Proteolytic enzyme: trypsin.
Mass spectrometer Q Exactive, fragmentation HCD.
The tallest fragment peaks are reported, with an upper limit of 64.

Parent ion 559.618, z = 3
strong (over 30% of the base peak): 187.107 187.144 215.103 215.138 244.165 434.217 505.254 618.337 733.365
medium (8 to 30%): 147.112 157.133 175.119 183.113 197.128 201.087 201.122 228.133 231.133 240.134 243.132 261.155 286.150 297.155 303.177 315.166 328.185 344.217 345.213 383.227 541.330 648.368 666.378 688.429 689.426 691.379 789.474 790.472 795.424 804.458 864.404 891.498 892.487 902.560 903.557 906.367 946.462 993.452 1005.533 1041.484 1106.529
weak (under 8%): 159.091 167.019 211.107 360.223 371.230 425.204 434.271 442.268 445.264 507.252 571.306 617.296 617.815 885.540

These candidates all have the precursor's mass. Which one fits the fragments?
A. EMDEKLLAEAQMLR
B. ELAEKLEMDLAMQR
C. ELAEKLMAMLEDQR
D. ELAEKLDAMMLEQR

Candidate B, ELAEKLEMDLAMQR.

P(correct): 0.99
Fragment annotation: 175.119 (y1), 303.177 (y2), 434.217 (y3), 505.254 (y4), 618.337 (y5), 733.365 (y6), 864.404 (y7), 993.452 (y8), 1106.529 (y9), 617.815 (y10 2+), 243.132 (b2), 571.306 (b5), 286.150 (y2-NH3), 425.204 (b4-H2O), 666.378 (b6-H2O), 795.424 (b7-H2O), 1041.484 (b9-H2O), 215.138 (a2), 371.230 (internal EKL), 442.268 (internal LAEK)